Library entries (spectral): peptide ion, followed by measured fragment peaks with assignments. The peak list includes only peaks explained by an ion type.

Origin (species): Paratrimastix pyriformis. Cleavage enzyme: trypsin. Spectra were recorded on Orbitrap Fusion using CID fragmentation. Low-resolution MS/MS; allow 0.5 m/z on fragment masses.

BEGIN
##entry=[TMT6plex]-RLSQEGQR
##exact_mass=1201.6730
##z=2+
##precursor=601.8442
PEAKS
mz:360.3 ab:18 y3
mz:568.4 ab:3 b3-H2O
mz:586.4 ab:6 b3
mz:593.2 ab:100 parent-H2O(2+)
mz:704.4 ab:3 y6
mz:817.4 ab:4 y7
mz:843.8 ab:12 b5
END
How sure: 95%

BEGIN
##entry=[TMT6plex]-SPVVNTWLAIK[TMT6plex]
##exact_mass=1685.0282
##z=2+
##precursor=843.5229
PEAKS
mz:289.3 ab:19 a1
mz:317.2 ab:52 b1
mz:376.4 ab:100 y1
mz:377.3 ab:19 y1 13C
mz:485.3 ab:13 a3
mz:489.4 ab:75 y2
mz:490.3 ab:20 y2 13C
mz:513.3 ab:44 b3
mz:514.3 ab:11 b3 13C
mz:560.4 ab:95 y3
mz:561.4 ab:39 y3 13C
mz:584.4 ab:12 a4
mz:612.4 ab:39 b4
mz:673.4 ab:66 y4
mz:674.4 ab:34 y4 13C
mz:726.4 ab:31 b5
mz:827.5 ab:30 b6
mz:859.5 ab:28 y5
mz:960.6 ab:30 y6
mz:985.6 ab:11 a7
mz:1013.6 ab:27 b7
mz:1074.7 ab:41 y7
mz:1126.7 ab:37 b8
mz:1173.8 ab:15 y8
mz:1197.8 ab:36 b9
mz:1310.9 ab:18 b10
mz:1370.0 ab:40 y10
END
How sure: 99%

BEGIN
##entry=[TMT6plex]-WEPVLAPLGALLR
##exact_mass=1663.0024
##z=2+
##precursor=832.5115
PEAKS
mz:416.2 ab:42 b1
mz:529.3 ab:16 y5
mz:545.4 ab:100 b2
mz:546.2 ab:47 b2 13C
mz:713.4 ab:12 a4
mz:739.5 ab:21 y7
mz:810.6 ab:26 y8
mz:854.4 ab:26 b5
mz:923.5 ab:13 y9
mz:1119.9 ab:95 y11
mz:1248.9 ab:25 y12
END
How sure: 95%

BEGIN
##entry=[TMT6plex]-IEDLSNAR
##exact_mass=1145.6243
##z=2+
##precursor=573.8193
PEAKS
mz:175.2 ab:5 y1
mz:246.2 ab:2 y2
mz:315.4 ab:5 a1
mz:343.3 ab:11 b1
mz:447.4 ab:6 y4
mz:472.3 ab:13 b2
mz:543.2 ab:7 y5-NH3
mz:544.2 ab:2 y5-NH3 13C
mz:560.3 ab:100 y5
mz:561.3 ab:7 y5 13C
mz:564.9 ab:32 parent-H2O(2+)
mz:587.3 ab:94 b3
mz:588.4 ab:3 b3 13C
mz:675.3 ab:11 y6
mz:700.4 ab:12 b4
mz:769.4 ab:2 b5-H2O
mz:787.5 ab:10 b5
mz:804.5 ab:18 y7
mz:883.4 ab:2 b6-H2O
mz:901.5 ab:11 b6
mz:972.6 ab:11 b7
END
How sure: 99%

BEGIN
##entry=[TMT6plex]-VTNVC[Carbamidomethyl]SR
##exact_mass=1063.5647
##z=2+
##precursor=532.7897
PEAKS
mz:175.2 ab:16 y1
mz:329.2 ab:23 b1
mz:430.3 ab:10 b2
mz:524.0 ab:100 parent-H2O(2+)
mz:544.3 ab:24 b3
mz:643.5 ab:42 b4
mz:736.3 ab:60 y6
mz:803.4 ab:36 b5
mz:890.5 ab:34 b6
END
How sure: 99%

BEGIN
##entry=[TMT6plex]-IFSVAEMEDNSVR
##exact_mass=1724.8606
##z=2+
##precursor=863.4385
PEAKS
mz:315.3 ab:34 a1
mz:343.3 ab:100 b1
mz:475.2 ab:95 y4
mz:490.4 ab:32 b2
mz:577.4 ab:46 b3
mz:590.3 ab:61 y5
mz:676.5 ab:47 b4
mz:832.4 ab:58 y7-H2O
mz:854.6 ab:80 parent-H2O(2+)
mz:1050.5 ab:82 y9
mz:1136.6 ab:50 b8
mz:1149.6 ab:32 y10
mz:1236.6 ab:72 y11
mz:1251.7 ab:68 b9
mz:1383.7 ab:92 y12
END
How sure: 99%